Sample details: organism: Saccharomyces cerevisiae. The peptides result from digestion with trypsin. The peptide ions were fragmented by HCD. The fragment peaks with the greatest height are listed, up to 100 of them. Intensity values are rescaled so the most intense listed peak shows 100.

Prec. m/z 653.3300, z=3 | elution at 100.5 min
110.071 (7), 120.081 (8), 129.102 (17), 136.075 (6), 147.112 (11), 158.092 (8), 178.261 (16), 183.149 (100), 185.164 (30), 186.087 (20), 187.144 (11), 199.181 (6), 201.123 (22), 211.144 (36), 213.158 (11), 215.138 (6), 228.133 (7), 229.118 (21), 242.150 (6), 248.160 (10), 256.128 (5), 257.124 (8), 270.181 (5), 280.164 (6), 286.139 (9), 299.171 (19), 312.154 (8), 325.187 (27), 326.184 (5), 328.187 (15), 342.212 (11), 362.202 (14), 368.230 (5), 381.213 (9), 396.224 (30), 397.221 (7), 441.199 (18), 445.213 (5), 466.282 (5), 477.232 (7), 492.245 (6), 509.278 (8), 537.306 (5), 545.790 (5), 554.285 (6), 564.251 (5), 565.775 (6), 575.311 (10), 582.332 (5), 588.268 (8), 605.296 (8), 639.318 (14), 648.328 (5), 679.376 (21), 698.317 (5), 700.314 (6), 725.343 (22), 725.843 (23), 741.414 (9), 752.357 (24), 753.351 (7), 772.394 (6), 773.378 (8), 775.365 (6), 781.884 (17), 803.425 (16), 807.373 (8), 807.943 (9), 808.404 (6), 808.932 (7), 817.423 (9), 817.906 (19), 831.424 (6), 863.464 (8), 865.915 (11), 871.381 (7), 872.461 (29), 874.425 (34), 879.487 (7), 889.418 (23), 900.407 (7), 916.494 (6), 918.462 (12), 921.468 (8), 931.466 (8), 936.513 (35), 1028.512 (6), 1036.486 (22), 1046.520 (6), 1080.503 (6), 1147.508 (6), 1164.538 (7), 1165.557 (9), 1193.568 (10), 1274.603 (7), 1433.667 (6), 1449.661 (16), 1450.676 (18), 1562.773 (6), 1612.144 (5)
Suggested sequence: PINAIGDLQFHFQDNTK 0.99
Modified residues: none | Chemical formula: C88H132N24O27 | Precursor error: -0.6 ppm | Matched intensity: 48% | Backbone bonds with an ion: 14 of 16 | Termini: one end was not made by the enzyme
Peaks accounted for: 110.071 = Imm-H | 120.081 = Imm-F | 129.102 = y1-H2O+ | 147.112 = y1+ | 183.149 = a2+ | 211.144 = b2+ | 242.150 = AIG internal | 248.160 = y2+ | 286.139 = IGD internal | 299.171 = INA internal | 325.187 = b3+ | 362.202 = y3+ | 368.230 = a4+ | 396.224 = b4+ | 445.213 = y7++ | 477.232 = y4+ | 588.268 = y5-NH3+ | 605.296 = y5+ | 639.318 = y10++ | 725.343 = y12++ | 725.843 = y12++ isotope | 752.357 = y6+ | 773.378 = y13-NH3++ | 781.884 = y13++ | 808.404 = y14-H2O++ | 865.915 = y15-NH3++ | 874.425 = y15++ | 889.418 = y7+ | 1036.486 = y8+ | 1147.508 = y9-NH3+ | 1164.538 = y9+ | 1449.661 = y12+ | 1450.676 = y12+ isotope | 1562.773 = y13+